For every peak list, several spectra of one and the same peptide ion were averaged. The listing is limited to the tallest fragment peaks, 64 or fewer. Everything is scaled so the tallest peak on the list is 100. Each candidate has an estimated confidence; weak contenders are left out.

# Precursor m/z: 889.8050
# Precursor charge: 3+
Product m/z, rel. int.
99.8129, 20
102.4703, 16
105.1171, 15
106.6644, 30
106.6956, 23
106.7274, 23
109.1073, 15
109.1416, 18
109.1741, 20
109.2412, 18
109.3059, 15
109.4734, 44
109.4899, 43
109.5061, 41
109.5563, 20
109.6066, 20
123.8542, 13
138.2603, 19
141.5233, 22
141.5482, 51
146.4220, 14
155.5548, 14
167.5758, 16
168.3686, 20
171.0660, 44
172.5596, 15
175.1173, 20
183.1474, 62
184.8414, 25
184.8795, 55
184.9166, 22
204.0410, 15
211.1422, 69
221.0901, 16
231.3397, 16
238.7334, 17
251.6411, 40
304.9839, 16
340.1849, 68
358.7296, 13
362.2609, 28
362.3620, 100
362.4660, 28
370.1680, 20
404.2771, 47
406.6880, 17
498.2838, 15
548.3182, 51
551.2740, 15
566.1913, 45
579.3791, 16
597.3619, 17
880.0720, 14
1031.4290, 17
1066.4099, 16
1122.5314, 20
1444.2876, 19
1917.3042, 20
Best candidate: [iTRAQ8plex]-VESVSVPLEVMPSGQFEPLYR
Reliability: uncertain, 60%
Fragment assignments:
175.1173 → y1 +R
548.3182 → y4 +PLY
404.2771 → b1 +[iTRAQ8plex]-V

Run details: Sample from Arabidopsis thaliana. Precursors were fragmented using HCD.